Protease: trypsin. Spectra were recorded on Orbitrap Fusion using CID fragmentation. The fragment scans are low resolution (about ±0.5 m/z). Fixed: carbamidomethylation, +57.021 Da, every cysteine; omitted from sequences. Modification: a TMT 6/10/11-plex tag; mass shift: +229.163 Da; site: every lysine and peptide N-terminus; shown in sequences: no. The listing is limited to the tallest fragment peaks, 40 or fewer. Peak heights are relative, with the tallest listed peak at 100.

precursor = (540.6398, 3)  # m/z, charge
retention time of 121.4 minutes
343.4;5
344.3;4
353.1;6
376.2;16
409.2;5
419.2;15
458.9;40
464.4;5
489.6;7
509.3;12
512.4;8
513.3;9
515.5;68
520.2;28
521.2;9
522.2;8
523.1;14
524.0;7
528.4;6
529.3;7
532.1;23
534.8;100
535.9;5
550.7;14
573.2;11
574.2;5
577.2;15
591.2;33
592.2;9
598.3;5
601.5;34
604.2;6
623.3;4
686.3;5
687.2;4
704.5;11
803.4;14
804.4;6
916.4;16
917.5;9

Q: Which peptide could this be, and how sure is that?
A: TFVPELLATPM(+15.99)R
Probability: 0.99

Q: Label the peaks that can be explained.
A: 419.2 = y3, 520.2 = y4, 591.2 = y5, 704.5 = y6, 409.2 = y7^2, 577.2 = b3, 803.4 = b5, 916.4 = b6, 458.9 = b6^2, 515.5 = b7^2, 550.7 = b8^2, 601.5 = b9^2, 573.2 = y5-H2O, 686.3 = y6-H2O, 513.3 = y9-H2O^2, 534.8 = precursor-H2O^3, 521.2 = y4 13C, 592.2 = y5 13C, 804.4 = b5 13C, 917.5 = b6 13C

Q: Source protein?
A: Uncharacterized protein (PAPYR_1425, A0ABQ8USX0), residues 275 to 286.

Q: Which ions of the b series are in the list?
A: b3, b5, b6, b7, b8 and b9.